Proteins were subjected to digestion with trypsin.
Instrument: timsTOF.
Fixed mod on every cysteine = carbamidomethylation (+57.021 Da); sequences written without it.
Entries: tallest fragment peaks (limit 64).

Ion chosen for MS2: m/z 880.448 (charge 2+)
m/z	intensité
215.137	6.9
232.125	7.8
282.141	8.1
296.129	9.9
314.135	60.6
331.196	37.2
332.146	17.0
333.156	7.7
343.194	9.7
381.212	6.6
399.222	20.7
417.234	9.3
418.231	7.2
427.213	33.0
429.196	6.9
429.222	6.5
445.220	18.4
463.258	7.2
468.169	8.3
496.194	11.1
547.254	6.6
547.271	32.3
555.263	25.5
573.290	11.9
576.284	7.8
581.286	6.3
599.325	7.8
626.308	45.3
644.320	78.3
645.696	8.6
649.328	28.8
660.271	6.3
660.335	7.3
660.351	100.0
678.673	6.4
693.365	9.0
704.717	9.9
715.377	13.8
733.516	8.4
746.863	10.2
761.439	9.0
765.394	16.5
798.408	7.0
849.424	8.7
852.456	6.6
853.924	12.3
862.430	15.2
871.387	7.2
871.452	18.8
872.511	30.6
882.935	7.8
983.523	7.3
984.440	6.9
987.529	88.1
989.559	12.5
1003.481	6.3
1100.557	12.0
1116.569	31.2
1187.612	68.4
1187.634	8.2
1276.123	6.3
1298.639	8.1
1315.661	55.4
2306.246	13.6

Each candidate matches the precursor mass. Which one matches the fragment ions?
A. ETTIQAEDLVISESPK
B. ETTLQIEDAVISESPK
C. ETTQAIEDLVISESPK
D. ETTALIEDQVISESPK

A, that is, ETTIQAEDLVISESPK.

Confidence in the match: 0.99
Fragment matches: {"internal TI": 215.137, "b_3-H2O": 314.135, "y_3": 331.196, "b_3": 332.146, "internal TIQ": 343.194, "b_4-H2O": 427.213, "internal AEDL": 429.196, "y_5": 547.271, "b_5": 573.290, "b_6-H2O": 626.308, "b_6": 644.320, "y_12-H2O(2+)": 649.328, "y_6": 660.351, "y_14(2+)": 765.394, "precursor-H2O(2+)": 871.452, "y_8": 872.511, "b_9-NH3": 984.440, "y_9": 987.529, "b_10": 1100.557, "y_10": 1116.569, "y_11": 1187.612, "y_12-NH3": 1298.639, "y_12": 1315.661}